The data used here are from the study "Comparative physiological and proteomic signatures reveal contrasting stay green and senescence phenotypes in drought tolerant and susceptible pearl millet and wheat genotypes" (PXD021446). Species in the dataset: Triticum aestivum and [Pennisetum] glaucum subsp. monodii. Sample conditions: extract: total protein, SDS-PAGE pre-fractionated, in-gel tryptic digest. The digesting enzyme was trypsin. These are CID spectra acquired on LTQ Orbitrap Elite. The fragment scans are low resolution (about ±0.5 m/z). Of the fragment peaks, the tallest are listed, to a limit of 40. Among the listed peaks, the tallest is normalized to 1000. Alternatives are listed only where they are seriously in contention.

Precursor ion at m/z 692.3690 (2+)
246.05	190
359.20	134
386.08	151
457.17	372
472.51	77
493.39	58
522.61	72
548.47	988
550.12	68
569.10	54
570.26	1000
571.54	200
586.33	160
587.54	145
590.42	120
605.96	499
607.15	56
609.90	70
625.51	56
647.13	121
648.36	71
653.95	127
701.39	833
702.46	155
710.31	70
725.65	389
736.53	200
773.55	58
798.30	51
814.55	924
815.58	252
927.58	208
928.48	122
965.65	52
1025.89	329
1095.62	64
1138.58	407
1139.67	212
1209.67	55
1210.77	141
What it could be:
1) [Acetyl]-MDPALLDNIIAR, firm
Calculated monoisotopic mass: 1382.7228 Da | Mass error: +0.5 ppm | Matched intensity: 75% | Cleavages seen: 11 of 11 | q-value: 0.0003 | Observed mass: 1382.723 Da | Order not shown by the fragments: none
Fragment annotation: [(246.05, "y2"), (359.20, "y3"), (386.08, "b3"), (457.17, "b4"), (472.51, "y4"), (548.47, "y10^2"), (570.26, "b5"), (586.33, "y5"), (605.96, "y11^2"), (701.39, "y6"), (702.46, "y6 M+1"), (798.30, "b7"), (814.55, "y7"), (815.58, "y7 M+1"), (927.58, "y8"), (928.48, "y8 M+1"), (1095.62, "y10"), (1138.58, "b10"), (1139.67, "b10 M+1"), (1209.67, "b11"), (1210.77, "y11")]